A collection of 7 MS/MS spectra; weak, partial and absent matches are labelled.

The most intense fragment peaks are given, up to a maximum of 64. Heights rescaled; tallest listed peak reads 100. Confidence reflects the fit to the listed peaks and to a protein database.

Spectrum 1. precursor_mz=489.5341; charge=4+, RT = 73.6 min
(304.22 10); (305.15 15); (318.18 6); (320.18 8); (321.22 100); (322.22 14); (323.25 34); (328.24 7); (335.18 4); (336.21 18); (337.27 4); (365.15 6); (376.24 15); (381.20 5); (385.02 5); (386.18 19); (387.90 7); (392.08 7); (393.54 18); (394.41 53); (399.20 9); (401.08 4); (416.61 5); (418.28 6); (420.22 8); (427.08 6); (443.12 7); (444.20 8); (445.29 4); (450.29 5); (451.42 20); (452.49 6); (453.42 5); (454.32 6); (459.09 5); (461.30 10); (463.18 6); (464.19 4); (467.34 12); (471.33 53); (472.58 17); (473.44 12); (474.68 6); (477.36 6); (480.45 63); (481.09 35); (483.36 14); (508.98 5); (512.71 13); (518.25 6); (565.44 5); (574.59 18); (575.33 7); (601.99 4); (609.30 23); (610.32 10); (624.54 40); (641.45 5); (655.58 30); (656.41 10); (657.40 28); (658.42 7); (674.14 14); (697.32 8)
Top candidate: (tmtpro)-DGPPHQVLVVPLHSR 55%
Fragment matches:
b9++ 624.54
b10++ 674.14
b3 or y10++ 574.59

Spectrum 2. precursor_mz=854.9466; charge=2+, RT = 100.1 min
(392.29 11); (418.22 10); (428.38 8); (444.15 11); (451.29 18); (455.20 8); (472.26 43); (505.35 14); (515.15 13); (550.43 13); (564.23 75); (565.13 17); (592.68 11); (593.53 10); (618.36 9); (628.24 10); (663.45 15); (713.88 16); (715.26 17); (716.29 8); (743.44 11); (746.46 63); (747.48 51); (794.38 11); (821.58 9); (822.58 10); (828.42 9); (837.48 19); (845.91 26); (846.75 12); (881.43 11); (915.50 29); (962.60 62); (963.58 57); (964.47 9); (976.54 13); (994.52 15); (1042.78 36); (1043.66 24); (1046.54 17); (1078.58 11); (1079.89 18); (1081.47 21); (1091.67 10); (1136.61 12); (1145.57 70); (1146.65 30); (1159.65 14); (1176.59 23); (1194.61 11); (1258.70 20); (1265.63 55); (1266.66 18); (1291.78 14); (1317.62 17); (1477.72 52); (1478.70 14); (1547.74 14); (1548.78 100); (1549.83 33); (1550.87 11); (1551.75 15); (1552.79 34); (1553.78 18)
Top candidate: unidentified

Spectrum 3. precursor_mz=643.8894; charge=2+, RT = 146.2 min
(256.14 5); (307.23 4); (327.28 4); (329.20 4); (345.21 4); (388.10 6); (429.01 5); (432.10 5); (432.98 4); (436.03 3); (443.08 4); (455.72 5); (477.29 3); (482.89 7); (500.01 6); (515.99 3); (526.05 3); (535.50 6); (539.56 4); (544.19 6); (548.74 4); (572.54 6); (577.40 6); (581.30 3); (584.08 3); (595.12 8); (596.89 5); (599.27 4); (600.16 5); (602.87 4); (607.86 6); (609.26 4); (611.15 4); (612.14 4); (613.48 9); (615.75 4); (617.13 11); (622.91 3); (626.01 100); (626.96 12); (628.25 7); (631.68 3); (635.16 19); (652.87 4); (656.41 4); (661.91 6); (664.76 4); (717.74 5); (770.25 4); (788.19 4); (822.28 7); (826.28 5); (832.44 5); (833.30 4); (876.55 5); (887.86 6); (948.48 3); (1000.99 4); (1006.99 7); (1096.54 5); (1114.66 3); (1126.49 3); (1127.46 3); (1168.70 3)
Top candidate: unassigned

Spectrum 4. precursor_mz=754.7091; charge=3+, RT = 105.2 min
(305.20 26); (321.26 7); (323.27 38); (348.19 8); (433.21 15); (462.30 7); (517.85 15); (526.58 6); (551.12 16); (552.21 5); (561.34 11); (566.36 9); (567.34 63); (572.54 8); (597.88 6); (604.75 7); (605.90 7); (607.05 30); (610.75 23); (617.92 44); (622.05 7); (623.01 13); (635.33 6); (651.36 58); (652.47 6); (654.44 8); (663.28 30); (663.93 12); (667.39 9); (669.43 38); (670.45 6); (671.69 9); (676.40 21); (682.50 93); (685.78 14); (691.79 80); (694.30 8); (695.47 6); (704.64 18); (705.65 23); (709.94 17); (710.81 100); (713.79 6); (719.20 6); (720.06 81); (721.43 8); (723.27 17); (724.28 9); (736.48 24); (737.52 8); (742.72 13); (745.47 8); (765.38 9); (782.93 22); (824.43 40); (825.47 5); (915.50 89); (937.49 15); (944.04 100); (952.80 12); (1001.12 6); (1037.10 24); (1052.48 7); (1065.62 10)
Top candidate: unassigned

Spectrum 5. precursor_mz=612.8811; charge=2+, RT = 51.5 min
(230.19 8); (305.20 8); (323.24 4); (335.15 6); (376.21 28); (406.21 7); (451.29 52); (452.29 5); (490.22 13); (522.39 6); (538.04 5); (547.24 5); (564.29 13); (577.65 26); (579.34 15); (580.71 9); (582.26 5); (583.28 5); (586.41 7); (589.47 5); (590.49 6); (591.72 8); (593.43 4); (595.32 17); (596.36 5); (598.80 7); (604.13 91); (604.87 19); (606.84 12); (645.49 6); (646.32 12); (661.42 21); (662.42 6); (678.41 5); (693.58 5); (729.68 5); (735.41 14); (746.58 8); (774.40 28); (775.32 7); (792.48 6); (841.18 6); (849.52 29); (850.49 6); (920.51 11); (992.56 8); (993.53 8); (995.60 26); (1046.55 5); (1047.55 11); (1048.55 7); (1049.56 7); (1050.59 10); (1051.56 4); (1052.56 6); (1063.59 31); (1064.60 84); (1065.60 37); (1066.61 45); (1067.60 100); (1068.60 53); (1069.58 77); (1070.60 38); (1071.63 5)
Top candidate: (tmtpro)-GGNIGAK(tmtpro) 25%; or (tmtpro)-ANVGAGK(tmtpro) 10%
More than one sequence is compatible with the scan.
Fragment matches (top candidate):
y1 451.29
y2 522.39
y3 579.34
b4 646.32
b6 774.40
prec-H2O++ 604.13
y1 13C 452.29
b6 13C 775.32

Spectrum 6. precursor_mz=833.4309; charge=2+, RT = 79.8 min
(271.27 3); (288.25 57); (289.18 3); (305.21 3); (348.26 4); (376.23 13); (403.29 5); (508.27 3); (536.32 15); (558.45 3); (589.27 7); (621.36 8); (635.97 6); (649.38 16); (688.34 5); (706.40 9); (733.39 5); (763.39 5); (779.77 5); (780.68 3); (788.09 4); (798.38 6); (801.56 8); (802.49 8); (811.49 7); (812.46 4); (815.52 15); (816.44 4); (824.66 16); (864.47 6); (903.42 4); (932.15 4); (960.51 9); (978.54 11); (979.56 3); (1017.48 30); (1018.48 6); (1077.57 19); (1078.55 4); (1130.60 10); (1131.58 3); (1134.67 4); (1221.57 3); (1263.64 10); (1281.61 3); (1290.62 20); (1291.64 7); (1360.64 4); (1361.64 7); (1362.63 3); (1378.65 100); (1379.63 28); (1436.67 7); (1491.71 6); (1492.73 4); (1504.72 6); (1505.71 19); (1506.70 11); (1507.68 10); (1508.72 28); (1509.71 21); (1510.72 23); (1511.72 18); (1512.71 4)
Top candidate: no confident match

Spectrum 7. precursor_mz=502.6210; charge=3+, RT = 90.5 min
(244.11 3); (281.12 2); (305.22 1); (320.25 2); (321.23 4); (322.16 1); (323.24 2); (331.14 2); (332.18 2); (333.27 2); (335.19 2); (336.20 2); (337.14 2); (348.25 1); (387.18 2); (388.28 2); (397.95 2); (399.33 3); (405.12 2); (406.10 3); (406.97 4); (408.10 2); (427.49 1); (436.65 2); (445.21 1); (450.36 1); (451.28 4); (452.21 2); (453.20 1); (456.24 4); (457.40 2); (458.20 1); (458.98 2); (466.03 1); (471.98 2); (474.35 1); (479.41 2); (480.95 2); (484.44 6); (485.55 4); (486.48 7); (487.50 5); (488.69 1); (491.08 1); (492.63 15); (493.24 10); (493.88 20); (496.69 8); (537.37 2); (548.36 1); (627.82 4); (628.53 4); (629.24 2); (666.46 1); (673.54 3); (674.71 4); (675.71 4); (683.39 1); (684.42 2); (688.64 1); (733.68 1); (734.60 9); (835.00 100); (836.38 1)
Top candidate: none found

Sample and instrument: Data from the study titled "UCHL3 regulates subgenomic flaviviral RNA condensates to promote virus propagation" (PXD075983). The sample originates from Homo sapiens. Conditions of this sample: strain: HEK293; material: streptavidin pulldown of cell lysate; extract: biotinylated proteins (BASU proximity labelling, streptavidin enrichment); mixed conditions: ZIKV sfRNA-BoxB or control RNA motif, Zika virus or mock infection. The peptides come from proteins digested with trypsin. Run on Q Exactive HF, fragmented with CID. Low-resolution MS/MS; allow 0.5 m/z on fragment masses.